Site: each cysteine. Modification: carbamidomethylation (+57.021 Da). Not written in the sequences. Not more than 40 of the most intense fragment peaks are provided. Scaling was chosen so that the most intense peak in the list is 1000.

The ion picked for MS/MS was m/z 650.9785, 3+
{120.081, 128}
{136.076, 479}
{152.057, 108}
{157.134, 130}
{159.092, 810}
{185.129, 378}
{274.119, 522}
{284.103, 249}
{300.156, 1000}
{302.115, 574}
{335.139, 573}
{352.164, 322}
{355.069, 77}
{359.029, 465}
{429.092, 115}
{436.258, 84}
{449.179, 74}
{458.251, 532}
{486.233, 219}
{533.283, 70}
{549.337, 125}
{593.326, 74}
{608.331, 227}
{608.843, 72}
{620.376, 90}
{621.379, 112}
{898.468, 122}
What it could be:
- STGEVMGLDYDYALAFAK 60%
Measured neutral mass: 1949.914 Da
Fragment assignments: 436.258 -> y4; 549.337 -> y5; 620.376 -> y6; 898.468 -> y8; 120.081 -> imm. F; 136.076 -> imm. Y

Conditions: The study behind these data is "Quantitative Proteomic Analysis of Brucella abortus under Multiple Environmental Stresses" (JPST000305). The biological source of the sample is Brucella abortus. The sample: strain: 104-M; material: cells. The peptides come from proteins digested with trypsin. Spectra were acquired on Q Exactive.